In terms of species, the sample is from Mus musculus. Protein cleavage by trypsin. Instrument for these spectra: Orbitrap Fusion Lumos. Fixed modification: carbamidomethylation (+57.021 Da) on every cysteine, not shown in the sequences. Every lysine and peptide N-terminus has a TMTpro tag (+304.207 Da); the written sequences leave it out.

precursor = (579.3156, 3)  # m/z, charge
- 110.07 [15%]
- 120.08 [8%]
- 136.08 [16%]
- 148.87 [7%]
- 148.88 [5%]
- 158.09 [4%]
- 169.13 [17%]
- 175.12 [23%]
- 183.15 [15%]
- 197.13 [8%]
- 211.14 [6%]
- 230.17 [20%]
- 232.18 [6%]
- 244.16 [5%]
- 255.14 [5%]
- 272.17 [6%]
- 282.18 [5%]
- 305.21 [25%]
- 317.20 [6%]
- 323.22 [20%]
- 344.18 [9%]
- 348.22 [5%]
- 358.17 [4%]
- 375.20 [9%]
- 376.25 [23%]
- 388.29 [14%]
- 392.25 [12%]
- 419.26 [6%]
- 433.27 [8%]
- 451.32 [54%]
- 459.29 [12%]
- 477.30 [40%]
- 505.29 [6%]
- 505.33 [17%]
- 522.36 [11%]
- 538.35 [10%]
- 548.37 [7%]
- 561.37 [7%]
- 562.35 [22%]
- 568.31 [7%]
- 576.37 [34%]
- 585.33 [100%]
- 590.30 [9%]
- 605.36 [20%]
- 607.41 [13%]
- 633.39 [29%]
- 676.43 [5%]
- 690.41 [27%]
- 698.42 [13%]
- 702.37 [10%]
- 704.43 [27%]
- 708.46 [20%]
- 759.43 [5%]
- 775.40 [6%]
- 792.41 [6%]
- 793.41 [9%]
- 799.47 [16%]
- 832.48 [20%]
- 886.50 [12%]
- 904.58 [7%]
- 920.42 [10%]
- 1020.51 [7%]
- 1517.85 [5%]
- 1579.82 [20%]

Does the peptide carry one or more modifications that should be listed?
None.

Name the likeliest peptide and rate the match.
ATVNCSTIPIAER
Probability correct: 99%

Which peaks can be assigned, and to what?
y(1)-NH3+ (158.09), y(1)+ (175.12), int PIA (282.18), tag ion (305.21), y(3)-NH3+ (358.17), y(3)+ (375.20), b(1)+ (376.25), b(2)-H2O+ (459.29), b(2)+ (477.30), a(3)+ (548.37), y(5)-NH3+ (568.31), b(3)+ (576.37), y(5)+ (585.33), b(4)+ (690.41), y(6)+ (698.42), y(7)+ (799.47), y(8)+ (886.50), b(7)-H2O+ (1020.51)

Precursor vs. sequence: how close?
Expected m/z 579.3159; deviation -0.5 ppm.

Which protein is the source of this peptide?
Nuclear pore complex protein Nup88 (Nup88, Q8CEC0), residues 153 to 165 (other genes whose proteins hold it: 1).